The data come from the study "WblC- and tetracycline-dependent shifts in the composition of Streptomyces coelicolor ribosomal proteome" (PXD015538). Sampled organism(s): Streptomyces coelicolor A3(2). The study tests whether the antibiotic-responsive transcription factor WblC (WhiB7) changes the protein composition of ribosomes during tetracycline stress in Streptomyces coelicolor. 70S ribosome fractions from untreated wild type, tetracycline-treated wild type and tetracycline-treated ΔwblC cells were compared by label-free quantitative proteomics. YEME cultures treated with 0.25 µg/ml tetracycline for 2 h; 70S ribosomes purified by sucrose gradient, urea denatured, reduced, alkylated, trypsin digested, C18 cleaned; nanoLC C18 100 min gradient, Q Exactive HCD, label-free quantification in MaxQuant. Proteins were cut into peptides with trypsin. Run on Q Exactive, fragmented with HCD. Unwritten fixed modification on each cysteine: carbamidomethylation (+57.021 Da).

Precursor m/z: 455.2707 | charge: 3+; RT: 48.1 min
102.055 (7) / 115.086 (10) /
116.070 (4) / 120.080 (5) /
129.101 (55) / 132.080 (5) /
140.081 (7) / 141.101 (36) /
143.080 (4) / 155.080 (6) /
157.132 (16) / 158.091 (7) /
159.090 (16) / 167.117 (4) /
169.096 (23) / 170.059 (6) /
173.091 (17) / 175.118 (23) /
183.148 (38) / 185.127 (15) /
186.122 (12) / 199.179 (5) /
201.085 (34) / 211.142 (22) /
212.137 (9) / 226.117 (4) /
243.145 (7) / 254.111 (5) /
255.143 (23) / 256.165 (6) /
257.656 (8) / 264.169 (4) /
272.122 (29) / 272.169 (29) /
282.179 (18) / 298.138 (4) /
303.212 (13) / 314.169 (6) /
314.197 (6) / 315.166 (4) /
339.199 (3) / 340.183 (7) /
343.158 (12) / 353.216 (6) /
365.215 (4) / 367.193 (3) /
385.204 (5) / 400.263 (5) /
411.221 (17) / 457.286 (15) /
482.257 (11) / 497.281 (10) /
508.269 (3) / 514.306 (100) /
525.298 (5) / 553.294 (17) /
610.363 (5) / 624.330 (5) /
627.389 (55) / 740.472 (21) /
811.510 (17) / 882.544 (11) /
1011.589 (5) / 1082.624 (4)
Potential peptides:
1. APLAEAALLGGKPR: confident, 99%
Theoretical neutral mass: 1362.7983 Da | Intensity explained: 81% | Backbone bonds with an ion: 12 of 13 | From protein: Probable cytosol aminopeptidase (pepA, Q9S2Q7) | Residues: 166-179
Assignments: {"y1": 175.12, "y2": 272.17, "y3": 400.26, "y4": 457.29, "y5": 514.31, "y5++": 257.66, "y6": 627.39, "y6++": 314.20, "y7": 740.47, "y8": 811.51, "y9": 882.54, "y10": 1011.59, "y11": 1082.62, "b2": 169.10, "b3": 282.18, "b4": 353.22, "b5": 482.26, "b6": 553.29, "b7": 624.33, "y1-NH3": 158.09, "y2-NH3": 255.14, "y5-NH3": 497.28, "y6-NH3": 610.36, "b3-H2O": 264.17, "a2": 141.10, "a6": 525.30, "AA-CO internal": 115.09, "AA internal": 143.08, "LA-CO internal": 157.13, "AE-CO internal": 173.09, "PL-CO internal": 183.15, "LA internal": 185.13, "GK internal": 186.12, "AE internal": 201.09, "PL internal": 211.14, "GGK internal": 243.15, "AEA-H2O internal": 254.11, "AAL internal": 256.17, "AEA internal": 272.12, "LAE internal": 314.17, "AEAA internal": 343.16, "LAEA internal": 385.20, "PLAE internal": 411.22, "imm. E": 102.06}